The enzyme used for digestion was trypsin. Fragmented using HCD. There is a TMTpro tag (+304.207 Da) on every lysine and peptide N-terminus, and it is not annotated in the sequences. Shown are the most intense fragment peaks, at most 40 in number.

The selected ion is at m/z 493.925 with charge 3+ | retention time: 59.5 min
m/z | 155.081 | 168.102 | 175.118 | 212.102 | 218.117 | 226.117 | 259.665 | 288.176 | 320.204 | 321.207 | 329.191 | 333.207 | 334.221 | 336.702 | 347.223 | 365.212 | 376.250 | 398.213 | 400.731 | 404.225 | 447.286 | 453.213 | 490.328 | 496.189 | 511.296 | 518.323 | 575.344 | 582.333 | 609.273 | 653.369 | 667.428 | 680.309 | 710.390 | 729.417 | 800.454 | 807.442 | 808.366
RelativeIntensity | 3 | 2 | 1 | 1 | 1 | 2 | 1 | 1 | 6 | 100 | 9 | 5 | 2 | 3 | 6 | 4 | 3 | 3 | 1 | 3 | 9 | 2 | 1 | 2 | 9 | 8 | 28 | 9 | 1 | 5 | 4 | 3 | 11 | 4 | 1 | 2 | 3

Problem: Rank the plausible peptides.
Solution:
* AAAGPGAALS(ph)PGR (confidence 98%)

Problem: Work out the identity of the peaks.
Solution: 575.34: b4, 710.39: y8-98, 511.30: y5-98, 447.29: b2, 582.33: y6-98, 329.19: y3, 518.32: b3, 653.37: y7-98, 729.42: b6, 398.21: y4-98, 404.23: y9-98^2, 376.25: b1, 155.08: int. GP, 808.37: y8, 680.31: y6, 453.21: y9^2, 496.19: y4, 226.12: int. AGP, 807.44: y9-98, 212.10: int. GPG, 175.12: y1, 609.27: y5, 490.33: a3, 800.45: b7

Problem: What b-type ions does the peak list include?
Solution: b1, b2, b3, b4, b6 and b7.

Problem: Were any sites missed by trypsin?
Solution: Zero.

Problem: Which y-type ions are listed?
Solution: y1, y3, y4, y5, y6, y8 and y9.